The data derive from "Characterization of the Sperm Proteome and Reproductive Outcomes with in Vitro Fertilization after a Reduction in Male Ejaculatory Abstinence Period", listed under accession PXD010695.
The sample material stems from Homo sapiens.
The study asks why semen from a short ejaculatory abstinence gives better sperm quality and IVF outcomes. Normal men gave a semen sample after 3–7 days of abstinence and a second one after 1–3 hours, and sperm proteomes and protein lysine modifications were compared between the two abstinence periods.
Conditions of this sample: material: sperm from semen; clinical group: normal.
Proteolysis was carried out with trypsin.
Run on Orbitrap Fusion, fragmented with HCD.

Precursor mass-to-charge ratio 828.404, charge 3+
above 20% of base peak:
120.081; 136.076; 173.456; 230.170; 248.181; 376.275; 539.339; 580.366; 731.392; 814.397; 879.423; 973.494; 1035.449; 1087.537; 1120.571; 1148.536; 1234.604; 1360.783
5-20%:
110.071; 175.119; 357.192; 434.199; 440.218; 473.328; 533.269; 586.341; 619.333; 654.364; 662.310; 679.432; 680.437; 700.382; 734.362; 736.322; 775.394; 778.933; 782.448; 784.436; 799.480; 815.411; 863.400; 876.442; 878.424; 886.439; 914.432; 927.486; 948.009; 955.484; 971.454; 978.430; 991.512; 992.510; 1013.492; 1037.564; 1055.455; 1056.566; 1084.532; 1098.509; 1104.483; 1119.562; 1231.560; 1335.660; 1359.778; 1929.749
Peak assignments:
175.119: y1 +R
434.199: y4 +GSD
533.269: y5 +V
662.310: y6 +E
775.394: y7 +L
876.442: y8 +T
973.494: y9 +P
1087.537: y10 +N
1234.604: y11 +F
1335.660: y12 +T
619.333: b3 +(tmt)-M(ox)EL
734.362: b4 +D
863.400: b5 +E
978.430: b6 +D
1035.449: b7 +G
1148.536: b8 +L
955.484: y9-H2O
914.432: b6-CH4SO
971.454: b7-CH4SO
1084.532: b8-CH4SO
120.081: imm(F)
230.170: whole tag
Sequence: (tmt)-M(ox)ELDEDGLTFNPTLEVGSDR (0.90)
Intensity explained: 41%
From protein: Dynein axonemal heavy chain 17 (DNAH17, Q9UFH2)
Protein positions: 903-922
Observed mass: 2482.190 Da